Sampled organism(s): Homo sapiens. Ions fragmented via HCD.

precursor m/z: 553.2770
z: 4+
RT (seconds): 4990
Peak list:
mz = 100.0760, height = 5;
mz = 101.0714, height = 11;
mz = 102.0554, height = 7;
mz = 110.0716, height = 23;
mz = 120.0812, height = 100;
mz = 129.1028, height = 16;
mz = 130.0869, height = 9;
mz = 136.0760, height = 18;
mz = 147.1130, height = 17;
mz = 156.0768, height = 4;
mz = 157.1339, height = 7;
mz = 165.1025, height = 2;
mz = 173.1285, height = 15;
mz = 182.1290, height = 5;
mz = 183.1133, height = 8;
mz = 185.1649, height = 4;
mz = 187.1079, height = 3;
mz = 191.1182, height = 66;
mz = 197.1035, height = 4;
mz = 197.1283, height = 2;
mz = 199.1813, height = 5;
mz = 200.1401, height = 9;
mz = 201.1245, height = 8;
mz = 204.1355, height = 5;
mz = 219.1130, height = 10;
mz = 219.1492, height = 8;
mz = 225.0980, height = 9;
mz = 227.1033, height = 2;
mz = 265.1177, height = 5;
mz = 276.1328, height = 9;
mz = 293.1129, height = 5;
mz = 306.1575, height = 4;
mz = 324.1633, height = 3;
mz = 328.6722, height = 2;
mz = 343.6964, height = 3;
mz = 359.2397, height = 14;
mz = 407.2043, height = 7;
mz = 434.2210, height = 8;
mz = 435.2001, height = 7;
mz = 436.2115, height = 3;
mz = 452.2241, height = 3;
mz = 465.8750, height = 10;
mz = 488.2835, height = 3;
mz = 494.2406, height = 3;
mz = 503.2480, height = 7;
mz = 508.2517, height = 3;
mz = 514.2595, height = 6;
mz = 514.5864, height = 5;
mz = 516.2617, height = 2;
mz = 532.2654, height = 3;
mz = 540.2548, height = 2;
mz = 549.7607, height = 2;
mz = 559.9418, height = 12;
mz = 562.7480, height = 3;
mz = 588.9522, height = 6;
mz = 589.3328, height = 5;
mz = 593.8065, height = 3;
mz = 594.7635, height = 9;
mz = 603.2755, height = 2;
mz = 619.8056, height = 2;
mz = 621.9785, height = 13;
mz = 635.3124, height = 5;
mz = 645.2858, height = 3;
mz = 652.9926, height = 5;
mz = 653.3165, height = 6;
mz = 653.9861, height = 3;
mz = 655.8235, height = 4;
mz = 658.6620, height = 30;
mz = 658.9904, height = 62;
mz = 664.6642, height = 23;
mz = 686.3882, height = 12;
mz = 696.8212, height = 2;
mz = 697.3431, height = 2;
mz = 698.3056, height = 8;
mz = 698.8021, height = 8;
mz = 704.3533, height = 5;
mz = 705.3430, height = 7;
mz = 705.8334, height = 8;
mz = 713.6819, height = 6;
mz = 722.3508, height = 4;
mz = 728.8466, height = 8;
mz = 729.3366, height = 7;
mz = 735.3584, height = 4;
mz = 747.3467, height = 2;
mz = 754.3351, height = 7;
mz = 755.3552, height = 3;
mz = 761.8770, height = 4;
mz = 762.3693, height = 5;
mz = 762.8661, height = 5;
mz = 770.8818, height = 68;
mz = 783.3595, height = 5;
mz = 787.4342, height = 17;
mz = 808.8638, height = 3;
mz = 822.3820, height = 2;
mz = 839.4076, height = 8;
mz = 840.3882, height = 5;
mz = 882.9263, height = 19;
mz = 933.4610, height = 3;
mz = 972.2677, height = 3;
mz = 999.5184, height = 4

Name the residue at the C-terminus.
A = alanine.

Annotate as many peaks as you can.
359.24	y3 +LRA
488.28	y4 +E
589.33	y5 +T
686.39	y6 +P
343.70	y6^2
787.43	y7 +T
999.52	y9 +PD
722.35	y12^2 +C[+57.0215]RQ
770.88	y13^2 +P
514.26	y13^3
839.41	y14^2 +H
559.94	y14^3
882.93	y15^2 +S
588.95	y15^3
621.98	y16^3 +V
664.66	y17^3 +Q
713.68	y18^3 +F
219.11	b2 +AF
762.87	b13^2
761.88	y13-H2O^2
762.37	y13-NH3^2
653.32	b6-NH3
754.34	b13-NH3^2
191.12	a2
187.11	int(VS)
197.10	int(SH-CO)
225.10	int(SH)
276.13	int(FQ)
452.22	int(QVSH)
101.07	immonium Q
102.06	immonium E
110.07	immonium H
120.08	immonium F

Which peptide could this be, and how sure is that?
AFQVSHPC[+57.0215]RQPDTPTELRA, probability 99%

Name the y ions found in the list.
y3, y4, y5, y6, y7, y9, y12, y13, y14, y15, y16, y17 and y18.